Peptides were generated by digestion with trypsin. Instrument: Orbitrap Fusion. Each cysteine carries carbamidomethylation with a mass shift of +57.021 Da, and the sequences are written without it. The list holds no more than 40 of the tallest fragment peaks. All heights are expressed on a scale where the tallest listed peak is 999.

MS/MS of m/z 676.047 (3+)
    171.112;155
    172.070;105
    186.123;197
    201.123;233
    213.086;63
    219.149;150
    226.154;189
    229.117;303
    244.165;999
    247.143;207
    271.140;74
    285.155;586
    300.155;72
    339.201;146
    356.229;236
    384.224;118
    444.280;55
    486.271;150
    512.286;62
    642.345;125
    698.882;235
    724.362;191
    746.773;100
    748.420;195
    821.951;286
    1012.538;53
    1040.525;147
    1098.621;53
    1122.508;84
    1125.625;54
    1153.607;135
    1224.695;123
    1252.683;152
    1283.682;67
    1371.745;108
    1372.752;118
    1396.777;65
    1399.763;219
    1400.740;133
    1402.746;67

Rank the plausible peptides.
- LGNVFVIGQGNRPMVSLPK - 0.99

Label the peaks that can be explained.
y2 +PK = 244.165 | y4 +SL = 444.280 | y12 = 1283.682 | y12++ = 642.345 | y13 +I = 1396.777 | y13++ = 698.882 | y14++ +V = 748.420 | y15++ +F = 821.951 | b2 +LG = 171.112 | b3 +N = 285.155 | b4 +V = 384.224 | y2-H2O = 226.154 | y9-H2O++ = 512.286 | a4 = 356.229 | GN internal = 172.070 | SL internal = 201.123 | VF-CO internal = 219.149 | VF internal = 247.143 | GNV internal = 271.140

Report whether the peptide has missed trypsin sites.
No.

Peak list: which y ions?
y2, y4, y12, y13, y14 and y15.

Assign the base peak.
You are looking at y2 at m/z 244.165, which corresponds to the last 2 residues (PK), charge 1+.

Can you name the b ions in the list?
b2, b3 and b4.